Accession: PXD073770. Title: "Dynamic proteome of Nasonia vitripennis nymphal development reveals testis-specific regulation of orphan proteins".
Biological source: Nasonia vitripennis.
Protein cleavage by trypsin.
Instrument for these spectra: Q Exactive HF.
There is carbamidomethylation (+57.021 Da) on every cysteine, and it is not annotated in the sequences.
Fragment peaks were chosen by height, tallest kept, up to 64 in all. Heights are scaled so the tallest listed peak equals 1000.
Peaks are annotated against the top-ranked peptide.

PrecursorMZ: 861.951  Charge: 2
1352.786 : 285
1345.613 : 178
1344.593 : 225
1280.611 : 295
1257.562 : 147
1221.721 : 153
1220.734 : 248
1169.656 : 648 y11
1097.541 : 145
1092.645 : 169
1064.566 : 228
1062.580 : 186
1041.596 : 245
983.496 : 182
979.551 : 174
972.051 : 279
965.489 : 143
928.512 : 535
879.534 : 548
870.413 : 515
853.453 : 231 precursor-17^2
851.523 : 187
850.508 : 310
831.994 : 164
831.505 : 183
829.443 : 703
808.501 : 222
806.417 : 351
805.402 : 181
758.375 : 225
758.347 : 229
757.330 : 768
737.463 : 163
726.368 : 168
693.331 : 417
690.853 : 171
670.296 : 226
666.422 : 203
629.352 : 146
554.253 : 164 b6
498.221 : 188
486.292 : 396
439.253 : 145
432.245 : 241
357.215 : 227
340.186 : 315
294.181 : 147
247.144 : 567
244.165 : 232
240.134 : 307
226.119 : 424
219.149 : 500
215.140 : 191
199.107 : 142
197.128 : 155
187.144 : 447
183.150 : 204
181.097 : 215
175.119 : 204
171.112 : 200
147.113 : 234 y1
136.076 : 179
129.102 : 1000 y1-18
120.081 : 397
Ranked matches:
#1 GGVDPQPIINQVEAGTK (60%)
Further peaks fit a co-eluting peptide: VFMSCNLISGM(ox)YQR, 2+, precursor 861.39. Ions: 175.119 (y1) | 247.144 (b2) | 670.296 (y5) | 757.330 (y6) | 870.413 (y7) | 983.496 (y8) | 1097.541 (y9)